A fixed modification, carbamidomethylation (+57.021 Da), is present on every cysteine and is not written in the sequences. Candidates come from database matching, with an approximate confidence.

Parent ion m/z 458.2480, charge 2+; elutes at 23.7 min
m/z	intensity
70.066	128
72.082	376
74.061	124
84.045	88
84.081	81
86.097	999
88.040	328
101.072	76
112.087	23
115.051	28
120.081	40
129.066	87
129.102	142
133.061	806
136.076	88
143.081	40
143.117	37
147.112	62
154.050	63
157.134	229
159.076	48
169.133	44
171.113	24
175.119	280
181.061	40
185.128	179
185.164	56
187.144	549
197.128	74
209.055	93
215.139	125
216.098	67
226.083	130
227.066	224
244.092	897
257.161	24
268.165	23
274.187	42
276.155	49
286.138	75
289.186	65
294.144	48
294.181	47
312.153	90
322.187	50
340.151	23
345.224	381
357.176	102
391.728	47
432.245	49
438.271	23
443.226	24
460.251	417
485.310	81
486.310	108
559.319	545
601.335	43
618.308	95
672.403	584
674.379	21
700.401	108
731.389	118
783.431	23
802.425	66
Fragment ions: 72.082 -> Imm-V; 84.045 -> Imm-Q-NH3; 86.097 -> Imm-L/I; 88.040 -> a1; 101.072 -> Imm-Q; 112.087 -> Imm-R-NH3; 143.117 -> internal AV-CO; 171.113 -> internal AV; 175.119 -> y1; 216.098 -> a2; 226.083 -> b2-H2O; 227.066 -> b2-NH3; 244.092 -> b2; 257.161 -> y2-NH3; 274.187 -> y2; 286.138 -> internal VDA; 340.151 -> b3-NH3; 345.224 -> y3; 357.176 -> b3; 391.728 -> y7-H2O++; 443.226 -> y4-NH3; 460.251 -> y4; 559.319 -> y5; 672.403 -> y6; 783.431 -> y7-NH3
Candidate: DQLVDAVR - 99%
Monoisotopic mass: 914.4821 Da
Explained intensity: 58%
Backbone bonds with an ion: 6 of 7
Precursor neutral mass: 914.481 Da
Stretches of unproven order: D1-Q2
Probably mixed in: LALGEGVEK, 2+, precursor 458.26. Ions: 147.112 -> y1; 185.128 -> b2; 276.155 -> y2; 432.245 -> y4; 618.308 -> y6; 731.389 -> y7; 802.425 -> y8

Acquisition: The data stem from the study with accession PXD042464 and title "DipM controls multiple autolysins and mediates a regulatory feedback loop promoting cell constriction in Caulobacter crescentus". The material is from Caulobacter vibrioides. The proteins were cleaved with trypsin. The mass spectrometer used was Q Exactive Plus, with HCD as the fragmentation method.